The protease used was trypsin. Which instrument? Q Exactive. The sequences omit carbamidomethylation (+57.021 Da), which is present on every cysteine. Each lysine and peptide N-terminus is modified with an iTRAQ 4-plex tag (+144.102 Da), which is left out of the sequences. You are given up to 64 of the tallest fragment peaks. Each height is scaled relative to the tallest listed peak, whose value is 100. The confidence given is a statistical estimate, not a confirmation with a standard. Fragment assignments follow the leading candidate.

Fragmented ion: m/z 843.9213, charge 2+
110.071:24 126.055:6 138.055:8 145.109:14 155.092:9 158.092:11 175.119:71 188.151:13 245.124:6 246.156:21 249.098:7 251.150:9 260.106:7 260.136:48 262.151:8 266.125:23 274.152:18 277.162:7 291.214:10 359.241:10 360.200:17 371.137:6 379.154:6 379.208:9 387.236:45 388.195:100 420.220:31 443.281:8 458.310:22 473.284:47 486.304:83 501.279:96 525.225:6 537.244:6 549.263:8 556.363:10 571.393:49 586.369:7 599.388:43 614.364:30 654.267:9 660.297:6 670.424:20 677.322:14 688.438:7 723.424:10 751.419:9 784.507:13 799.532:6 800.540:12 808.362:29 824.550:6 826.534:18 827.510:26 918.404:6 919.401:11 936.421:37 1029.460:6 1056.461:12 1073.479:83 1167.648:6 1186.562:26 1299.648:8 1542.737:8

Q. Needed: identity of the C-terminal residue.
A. Arginine, i.e. R.

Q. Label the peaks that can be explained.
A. 110.071 (immonium H); 145.109 (cleaved tag); 158.092 (y1-17); 175.119 (y1); 245.124 (y2-17); 251.150 (int(IH)); 260.106 (int(QM)); 260.136 (b1); 262.151 (y2); 266.125 (int(HQ)); 360.200 (a2); 379.208 (int(IHQ)); 388.195 (b2); 420.220 (y4); 473.284 (a3); 501.279 (b3); 525.225 (int(HQMQ)); 537.244 (y9(2+)); 549.263 (y5); 586.369 (a4); 614.364 (b4); 660.297 (y6-17); 677.322 (y6); 723.424 (a5); 751.419 (b5); 808.362 (y7); 918.404 (y8-18); 919.401 (y8-17); 936.421 (y8); 1056.461 (y9-17); 1073.479 (y9); 1186.562 (y10); 1299.648 (y11)

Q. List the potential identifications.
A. DQLIHQMQEGTSR, 99%

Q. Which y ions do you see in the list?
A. y1, y2, y4, y5, y6, y7, y8, y9, y10 and y11.

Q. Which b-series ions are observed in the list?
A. b1, b2, b3, b4 and b5.

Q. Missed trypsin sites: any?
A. The peptide contains none.